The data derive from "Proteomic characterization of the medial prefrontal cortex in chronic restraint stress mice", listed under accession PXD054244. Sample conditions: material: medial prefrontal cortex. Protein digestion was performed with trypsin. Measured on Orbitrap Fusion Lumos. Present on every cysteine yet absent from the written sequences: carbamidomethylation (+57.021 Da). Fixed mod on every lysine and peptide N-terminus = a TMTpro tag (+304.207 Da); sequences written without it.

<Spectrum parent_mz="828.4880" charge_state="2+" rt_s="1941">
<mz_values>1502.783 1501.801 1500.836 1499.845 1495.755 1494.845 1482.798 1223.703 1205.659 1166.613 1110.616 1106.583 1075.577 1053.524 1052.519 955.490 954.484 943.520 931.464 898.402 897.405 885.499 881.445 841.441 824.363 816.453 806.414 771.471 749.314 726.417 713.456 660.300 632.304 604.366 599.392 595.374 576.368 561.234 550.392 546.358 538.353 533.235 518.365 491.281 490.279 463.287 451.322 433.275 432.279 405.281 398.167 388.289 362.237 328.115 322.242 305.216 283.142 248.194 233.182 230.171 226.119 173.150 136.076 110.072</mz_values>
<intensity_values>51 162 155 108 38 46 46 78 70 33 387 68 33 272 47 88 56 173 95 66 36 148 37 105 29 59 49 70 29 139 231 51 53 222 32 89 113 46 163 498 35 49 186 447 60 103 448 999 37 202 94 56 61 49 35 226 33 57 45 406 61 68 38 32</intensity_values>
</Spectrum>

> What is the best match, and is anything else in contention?
#1 QLPQGDYVK [confident, 99%]

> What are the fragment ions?
b1: 433.275
b2: 546.358
y1: 451.322
y7: 1110.616
y3: 713.456
whole tag: 305.216
a1: 405.281
a2: 518.365
b6: 943.520
y2: 550.392
y5: 885.499
internal PQGD: 398.167
y8: 1223.703
b4: 771.471
b8: 1205.659
b7: 1106.583
internal PQ: 226.119
internal PQGDYV: 660.300
internal PQGDY: 561.234
immonium Y: 136.076
internal PQG: 283.142
Probably co-isolated: GEIPDDMGSK, charge 2, m/z 828.94; its peaks: b2 491.281, y2 538.353, y3 595.374, b3 604.366, y4 726.417, y5 841.441, y7 1053.524, y8 1166.613